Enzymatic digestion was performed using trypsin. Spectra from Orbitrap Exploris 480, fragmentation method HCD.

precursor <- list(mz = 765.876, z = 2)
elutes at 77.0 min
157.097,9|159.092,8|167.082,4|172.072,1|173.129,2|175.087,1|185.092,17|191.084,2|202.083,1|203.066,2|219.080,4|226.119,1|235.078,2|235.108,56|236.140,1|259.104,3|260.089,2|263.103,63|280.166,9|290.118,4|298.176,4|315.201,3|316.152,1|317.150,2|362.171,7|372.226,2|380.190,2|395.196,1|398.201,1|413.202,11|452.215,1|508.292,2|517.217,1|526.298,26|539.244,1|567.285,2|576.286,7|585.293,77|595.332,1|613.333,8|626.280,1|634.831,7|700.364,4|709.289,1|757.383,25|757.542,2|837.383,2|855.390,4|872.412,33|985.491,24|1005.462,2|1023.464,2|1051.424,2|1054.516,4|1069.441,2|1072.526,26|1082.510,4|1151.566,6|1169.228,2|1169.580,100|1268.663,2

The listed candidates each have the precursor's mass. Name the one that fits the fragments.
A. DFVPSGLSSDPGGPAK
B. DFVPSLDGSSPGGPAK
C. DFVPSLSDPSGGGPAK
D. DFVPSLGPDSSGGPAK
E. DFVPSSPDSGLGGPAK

B = DFVPSLDGSSPGGPAK.

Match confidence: secure
Labelled peaks: 157.097 is internal PS-CO, 167.082 is internal PS-H2O, 185.092 is internal PS, 226.119 is internal GPA, 235.108 is a2+, 260.089 is internal DGS, 263.103 is b2+, 298.176 is y3-NH3+, 315.201 is y3+, 316.152 is internal SLD, 362.171 is b3+, 372.226 is y4+, 380.190 is internal PGGPA, 413.202 is internal PSLD, 526.298 is y6+, 576.286 is y13-H2O++, 585.293 is y13++, 613.333 is y7+, 634.831 is y14++, 700.364 is y8+, 757.383 is y9+, 855.390 is y10-NH3+, 872.412 is y10+, 985.491 is y11+, 1005.462 is b10+, 1054.516 is y12-H2O+, 1072.526 is y12+, 1151.566 is y13-H2O+, 1169.580 is y13+, 1268.663 is y14+